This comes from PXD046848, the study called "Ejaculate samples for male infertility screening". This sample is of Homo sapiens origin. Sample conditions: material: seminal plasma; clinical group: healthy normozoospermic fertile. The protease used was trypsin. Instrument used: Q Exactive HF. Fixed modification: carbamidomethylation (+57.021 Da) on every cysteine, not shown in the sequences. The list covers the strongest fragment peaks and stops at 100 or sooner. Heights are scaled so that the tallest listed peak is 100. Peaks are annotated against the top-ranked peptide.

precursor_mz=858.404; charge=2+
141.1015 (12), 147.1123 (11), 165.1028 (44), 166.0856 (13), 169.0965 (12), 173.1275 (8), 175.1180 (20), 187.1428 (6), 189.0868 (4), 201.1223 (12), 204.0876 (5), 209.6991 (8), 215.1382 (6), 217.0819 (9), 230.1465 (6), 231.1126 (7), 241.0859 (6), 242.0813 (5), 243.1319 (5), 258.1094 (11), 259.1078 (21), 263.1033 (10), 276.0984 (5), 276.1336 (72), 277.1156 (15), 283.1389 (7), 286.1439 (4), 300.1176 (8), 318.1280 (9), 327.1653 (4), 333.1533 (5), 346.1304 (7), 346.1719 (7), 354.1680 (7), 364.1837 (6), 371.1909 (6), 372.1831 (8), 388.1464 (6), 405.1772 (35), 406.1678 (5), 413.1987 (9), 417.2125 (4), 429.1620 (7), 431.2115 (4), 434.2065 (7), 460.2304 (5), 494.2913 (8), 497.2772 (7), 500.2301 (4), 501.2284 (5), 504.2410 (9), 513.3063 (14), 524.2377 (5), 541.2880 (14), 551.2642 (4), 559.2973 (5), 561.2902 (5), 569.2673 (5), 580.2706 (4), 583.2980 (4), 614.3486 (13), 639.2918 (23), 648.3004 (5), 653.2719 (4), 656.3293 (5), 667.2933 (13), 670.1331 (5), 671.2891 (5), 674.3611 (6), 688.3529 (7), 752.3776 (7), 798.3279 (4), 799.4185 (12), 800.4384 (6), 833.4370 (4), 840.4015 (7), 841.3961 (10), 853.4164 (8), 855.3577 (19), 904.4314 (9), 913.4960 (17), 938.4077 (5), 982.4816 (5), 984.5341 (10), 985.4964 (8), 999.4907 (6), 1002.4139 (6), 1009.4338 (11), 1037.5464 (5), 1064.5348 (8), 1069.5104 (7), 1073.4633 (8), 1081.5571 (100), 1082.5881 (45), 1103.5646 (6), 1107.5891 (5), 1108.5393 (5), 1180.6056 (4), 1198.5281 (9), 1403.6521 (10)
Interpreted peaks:
166.0856 y(1) +F
639.2918 y(5)
752.3776 y(6) +L
853.4164 y(7) +T
982.4816 y(8) +E
1069.5104 y(9) +S
1198.5281 y(10) +E
656.3293 y(11)^2 +L
276.1336 b(2) +FQ
405.1772 b(3) +E
277.1156 y(2)-H2O
406.1678 y(3)-H2O
259.1078 b(2)-NH3
388.1464 b(3)-NH3
501.2284 b(4)-NH3
1403.6521 b(12)-H2O
300.1176 internal SET-H2O
318.1280 internal SET
371.1909 internal QEL
431.2115 internal SETL
500.2301 internal QELE
Top hit: FQELESETLKSEEF (0.99)
PTMs: none
Chemical formula: C76H114N16O29
Theoretical neutral mass: 1714.7938 Da
Explained intensity: 27%
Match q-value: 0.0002
Source protein: Prostatic acid phosphatase (ACP3, P15309)
Protein positions: 164-177
Protein's organism: Homo sapiens
Observed mass: 1714.793 Da
Peptide ends: one end was not made by the enzyme